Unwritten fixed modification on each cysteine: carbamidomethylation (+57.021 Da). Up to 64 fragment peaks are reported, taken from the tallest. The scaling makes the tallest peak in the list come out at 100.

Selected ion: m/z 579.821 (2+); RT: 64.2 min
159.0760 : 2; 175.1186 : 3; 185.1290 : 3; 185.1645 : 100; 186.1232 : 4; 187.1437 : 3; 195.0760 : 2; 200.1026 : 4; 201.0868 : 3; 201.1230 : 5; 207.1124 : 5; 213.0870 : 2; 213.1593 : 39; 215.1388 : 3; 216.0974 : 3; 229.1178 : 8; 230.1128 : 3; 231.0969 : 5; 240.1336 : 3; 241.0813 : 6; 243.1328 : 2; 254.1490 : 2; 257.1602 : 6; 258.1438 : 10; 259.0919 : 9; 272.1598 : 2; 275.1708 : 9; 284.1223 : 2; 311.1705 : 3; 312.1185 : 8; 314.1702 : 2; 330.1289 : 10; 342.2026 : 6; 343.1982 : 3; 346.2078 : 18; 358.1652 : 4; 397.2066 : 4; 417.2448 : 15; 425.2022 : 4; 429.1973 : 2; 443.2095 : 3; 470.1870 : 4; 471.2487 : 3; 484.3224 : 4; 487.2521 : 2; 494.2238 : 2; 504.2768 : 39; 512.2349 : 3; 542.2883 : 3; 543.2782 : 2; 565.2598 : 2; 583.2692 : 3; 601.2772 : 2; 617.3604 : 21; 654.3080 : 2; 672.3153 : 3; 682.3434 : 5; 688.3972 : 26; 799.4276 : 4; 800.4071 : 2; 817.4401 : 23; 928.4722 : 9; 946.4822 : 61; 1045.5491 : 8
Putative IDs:
1. LVEEALSAAQK: 99%
Modifications: none; Monoisotopic mass: 1157.6292 Da; Matched intensity: 86%; Cleavages seen: 9 of 10; Protein's organism: Ruegeria pomeroyi; Neutral mass: 1157.627 Da; Residues the ladder does not order: Q10-K11
Matched peaks: 159.08 is int SA; 185.13 is int AL; 185.16 is a2; 200.10 is int AQ; 201.09 is int EA; 201.12 is int LS; 213.16 is b2; 229.12 is int VE; 230.11 is int SAA; 231.10 is int EE-CO; 241.08 is int EE-H2O; 254.15 is int ALS-H2O; 257.16 is y2-H2O; 258.14 is y2-NH3; 259.09 is int EE; 272.16 is int ALS; 275.17 is y2; 312.12 is int EEA-H2O; 314.17 is int EAL; 330.13 is int EEA; 342.20 is b3; 343.20 is int ALSA; 346.21 is y3; 417.24 is y4; 429.20 is int VEEA; 443.21 is int EEAL; 471.25 is b4; 487.25 is y5-NH3; 504.28 is y5; 617.36 is y6; 688.40 is y7; 799.43 is y8-H2O; 800.41 is y8-NH3; 817.44 is y8; 928.47 is y9-H2O; 946.48 is y9; 1045.55 is y10

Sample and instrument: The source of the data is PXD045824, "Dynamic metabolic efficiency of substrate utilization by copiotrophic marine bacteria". Species listed for the study: Alteromonas macleodii and Ruegeria pomeroyi DSS-3. Recorded for this sample: strain: DSS-3; material: cells; medium: acetate. Proteins were proteolysed with trypsin. Tandem mass spectra were obtained on Orbitrap Fusion.